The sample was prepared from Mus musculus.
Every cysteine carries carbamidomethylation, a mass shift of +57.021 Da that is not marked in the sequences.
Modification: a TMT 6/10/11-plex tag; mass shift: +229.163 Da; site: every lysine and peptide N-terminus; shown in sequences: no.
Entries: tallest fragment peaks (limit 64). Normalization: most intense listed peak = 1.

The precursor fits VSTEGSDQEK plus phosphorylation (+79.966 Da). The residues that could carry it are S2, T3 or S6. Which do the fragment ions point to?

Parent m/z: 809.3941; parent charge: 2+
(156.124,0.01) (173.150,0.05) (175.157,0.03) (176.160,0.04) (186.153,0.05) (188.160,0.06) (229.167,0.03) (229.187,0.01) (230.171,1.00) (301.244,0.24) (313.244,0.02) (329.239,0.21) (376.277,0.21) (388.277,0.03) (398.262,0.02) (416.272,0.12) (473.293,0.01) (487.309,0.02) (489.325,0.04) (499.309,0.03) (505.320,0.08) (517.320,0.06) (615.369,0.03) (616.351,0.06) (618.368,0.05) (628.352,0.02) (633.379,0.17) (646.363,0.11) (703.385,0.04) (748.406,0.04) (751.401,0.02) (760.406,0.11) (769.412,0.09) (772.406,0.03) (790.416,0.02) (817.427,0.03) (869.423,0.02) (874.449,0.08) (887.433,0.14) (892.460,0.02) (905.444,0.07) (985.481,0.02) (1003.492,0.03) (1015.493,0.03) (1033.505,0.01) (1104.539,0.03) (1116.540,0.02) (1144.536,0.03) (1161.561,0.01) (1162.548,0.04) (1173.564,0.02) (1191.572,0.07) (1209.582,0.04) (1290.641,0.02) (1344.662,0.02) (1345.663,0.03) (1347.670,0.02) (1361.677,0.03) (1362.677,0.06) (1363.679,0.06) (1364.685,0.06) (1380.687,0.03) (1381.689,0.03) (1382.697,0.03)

The modification sits at S6, so the peptide is VSTEGS[+79.9663]DQEK. The fragment evidence, b3 at 517.320, b4 at 646.363 and b5 at 703.385, agrees with S6 but not with T3. Looking at b2 at 416.272, b3 at 517.320 and b4 at 646.363, the match is with S6, not with S2.

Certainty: 99%
Annotated peaks: {"cleaved tag": 230.171, "a1": 301.244, "b1": 329.239, "y1": 376.277, "a2": 388.277, "b2-H2O": 398.262, "b2": 416.272, "y2-H2O": 487.309, "a3": 489.325, "b3-H2O": 499.309, "y2": 505.320, "b3": 517.320, "y3-H2O": 615.369, "y3-NH3": 616.351, "a4": 618.368, "b4-H2O": 628.352, "y3": 633.379, "b4": 646.363, "b5": 703.385, "y4": 748.406, "prec-H3PO4++": 760.406, "b6-H3PO4": 772.406, "y5-H3PO4": 817.427, "y6-H3PO4": 874.449, "b7-H3PO4": 887.433, "y7-H3PO4": 1003.492, "b8-H3PO4": 1015.493, "y8-H3PO4": 1104.539, "b9-H3PO4": 1144.536, "y9-H3PO4": 1191.572}